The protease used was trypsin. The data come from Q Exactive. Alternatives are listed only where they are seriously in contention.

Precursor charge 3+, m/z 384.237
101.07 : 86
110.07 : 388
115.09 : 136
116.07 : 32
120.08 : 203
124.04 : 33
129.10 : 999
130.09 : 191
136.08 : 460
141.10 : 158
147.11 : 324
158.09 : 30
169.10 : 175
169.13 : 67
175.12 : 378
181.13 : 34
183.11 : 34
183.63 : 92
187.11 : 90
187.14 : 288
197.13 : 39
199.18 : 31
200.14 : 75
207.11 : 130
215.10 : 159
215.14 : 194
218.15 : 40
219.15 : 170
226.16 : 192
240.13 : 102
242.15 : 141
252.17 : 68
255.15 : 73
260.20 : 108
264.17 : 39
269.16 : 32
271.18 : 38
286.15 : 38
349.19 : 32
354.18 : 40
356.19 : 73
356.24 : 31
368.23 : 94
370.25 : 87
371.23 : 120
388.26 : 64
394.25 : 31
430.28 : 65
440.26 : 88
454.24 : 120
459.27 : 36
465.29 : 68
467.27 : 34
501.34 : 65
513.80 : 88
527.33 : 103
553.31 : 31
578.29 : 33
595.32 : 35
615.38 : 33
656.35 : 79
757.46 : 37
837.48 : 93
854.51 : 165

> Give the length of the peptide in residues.
A total of 11 residues.

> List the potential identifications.
APKPAANLQIK, probability 99%

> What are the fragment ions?
y1 = 147.11, y2 = 260.20, y3 = 388.26, y4 = 501.34, y5 = 615.38, y7 = 757.46, y8 = 854.51, b2 = 169.10, b4 = 394.25, b5 = 465.29, y1-18 = 129.10, y1-17 = 130.09, y3-18 = 370.25, y3-17 = 371.23, y8-17 = 837.48, a2 = 141.10, int(PAA) = 240.13, int(PAAN) = 354.18, int(NLQ) = 356.19, int(KPAA) = 368.23, int(PAANLQ) = 595.32, immonium Q = 101.07

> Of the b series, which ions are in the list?
b2, b4 and b5.